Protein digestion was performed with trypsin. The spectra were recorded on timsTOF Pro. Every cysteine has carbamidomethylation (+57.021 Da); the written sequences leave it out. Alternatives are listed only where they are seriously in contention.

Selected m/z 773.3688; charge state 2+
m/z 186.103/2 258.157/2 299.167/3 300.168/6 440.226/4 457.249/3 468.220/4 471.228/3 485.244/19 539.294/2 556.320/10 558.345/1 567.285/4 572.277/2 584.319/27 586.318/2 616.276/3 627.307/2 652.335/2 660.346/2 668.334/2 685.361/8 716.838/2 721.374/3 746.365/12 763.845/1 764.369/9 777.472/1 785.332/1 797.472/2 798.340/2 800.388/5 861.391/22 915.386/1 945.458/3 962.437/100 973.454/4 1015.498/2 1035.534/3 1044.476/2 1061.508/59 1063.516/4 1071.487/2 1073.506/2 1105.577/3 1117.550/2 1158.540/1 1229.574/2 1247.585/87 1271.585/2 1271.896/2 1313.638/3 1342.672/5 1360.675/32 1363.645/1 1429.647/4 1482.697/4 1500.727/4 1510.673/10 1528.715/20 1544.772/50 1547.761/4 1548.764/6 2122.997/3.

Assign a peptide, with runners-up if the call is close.
GQIWVTDNDQIEK (very high, 99%)

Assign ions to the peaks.
- 962.437: y8
- 1247.585: y10
- 1061.508: y9
- 1360.675: y11
- 584.319: b5
- 861.391: y7
- 485.244: b4
- 746.365: y6
- 556.320: a5
- 764.369: precursor-H2O^2
- 685.361: b6
- 300.168: int(IW)
- 1342.672: y11-H2O
- 800.388: b7
- 468.220: b4-NH3
- 567.285: b5-NH3
- 299.167: b3
- 668.334: b6-NH3
- 1044.476: y9-NH3
- 1229.574: y10-H2O

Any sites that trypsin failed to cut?
No, none.